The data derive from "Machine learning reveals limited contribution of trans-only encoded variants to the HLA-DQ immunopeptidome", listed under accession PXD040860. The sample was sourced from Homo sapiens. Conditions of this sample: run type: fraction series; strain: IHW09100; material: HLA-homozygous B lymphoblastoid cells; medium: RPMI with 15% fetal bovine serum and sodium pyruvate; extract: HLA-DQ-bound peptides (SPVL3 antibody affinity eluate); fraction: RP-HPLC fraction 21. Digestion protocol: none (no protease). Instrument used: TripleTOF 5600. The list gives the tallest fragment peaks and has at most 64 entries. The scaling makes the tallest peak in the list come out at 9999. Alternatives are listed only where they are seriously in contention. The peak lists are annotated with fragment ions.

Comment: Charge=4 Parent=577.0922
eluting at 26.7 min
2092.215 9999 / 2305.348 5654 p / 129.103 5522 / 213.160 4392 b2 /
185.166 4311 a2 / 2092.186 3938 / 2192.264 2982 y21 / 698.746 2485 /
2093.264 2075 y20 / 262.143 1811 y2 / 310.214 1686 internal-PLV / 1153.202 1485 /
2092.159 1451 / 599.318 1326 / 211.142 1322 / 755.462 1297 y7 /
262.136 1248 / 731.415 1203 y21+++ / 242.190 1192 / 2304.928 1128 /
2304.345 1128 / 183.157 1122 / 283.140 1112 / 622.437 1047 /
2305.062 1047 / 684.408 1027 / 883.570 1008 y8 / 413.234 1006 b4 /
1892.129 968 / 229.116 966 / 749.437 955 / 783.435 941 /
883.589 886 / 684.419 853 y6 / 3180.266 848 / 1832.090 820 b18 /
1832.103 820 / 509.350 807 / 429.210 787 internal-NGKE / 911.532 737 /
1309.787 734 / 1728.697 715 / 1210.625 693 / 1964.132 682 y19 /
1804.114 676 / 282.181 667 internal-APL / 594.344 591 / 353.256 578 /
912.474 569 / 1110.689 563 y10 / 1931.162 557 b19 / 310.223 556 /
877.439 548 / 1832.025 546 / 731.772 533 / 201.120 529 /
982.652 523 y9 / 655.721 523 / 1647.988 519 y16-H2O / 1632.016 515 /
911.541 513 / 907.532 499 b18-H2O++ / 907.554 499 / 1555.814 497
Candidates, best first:
#1 IVEALNGKEVAAQVKAPLVLKD (prob. 99%)
Mods: none
Molecular formula: C104H181N27O31
Theoretical neutral mass: 2304.3417 Da
Intensity explained: 38%
Bonds covered: 12 of 21
Protein: Parkinson disease protein 7 (PARK7, Q99497)
Taxon: Homo sapiens
Measured neutral mass: 2304.340 Da